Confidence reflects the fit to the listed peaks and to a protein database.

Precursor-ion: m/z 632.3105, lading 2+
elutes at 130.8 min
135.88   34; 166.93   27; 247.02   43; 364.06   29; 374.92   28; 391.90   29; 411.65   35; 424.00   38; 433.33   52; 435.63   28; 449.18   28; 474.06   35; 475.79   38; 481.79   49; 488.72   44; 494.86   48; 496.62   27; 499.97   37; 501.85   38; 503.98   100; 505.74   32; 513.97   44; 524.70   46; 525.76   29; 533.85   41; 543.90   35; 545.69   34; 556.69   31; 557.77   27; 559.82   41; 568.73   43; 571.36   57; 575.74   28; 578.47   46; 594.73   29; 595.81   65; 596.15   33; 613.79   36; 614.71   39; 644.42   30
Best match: GISEM[Oxidation]LLGAEDL
P(correct): 90%
Modified residues: oxidation on M5
Precursor error: +0.0 ppm
Bonds covered: 3 of 11
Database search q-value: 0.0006
Precursor neutral mass: 1262.606 Da
Stretches of unproven order: G1-M5, G8-E10, D11-L12
Matched peaks:
y2: 247.02
y5: 503.98
b5: 533.85

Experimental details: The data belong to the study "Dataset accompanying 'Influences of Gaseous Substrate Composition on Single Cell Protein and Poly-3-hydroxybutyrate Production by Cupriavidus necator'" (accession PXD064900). The biological source of the sample is Cupriavidus necator H16. The sample: strain: H16 (ATCC 17699); material: cell pellet; medium: defined minimal medium DSM 55 modified. Proteins were subjected to digestion with trypsin. The spectra were recorded on Orbitrap Fusion Lumos. Fragments were measured at unit resolution, so match them within 0.5 m/z.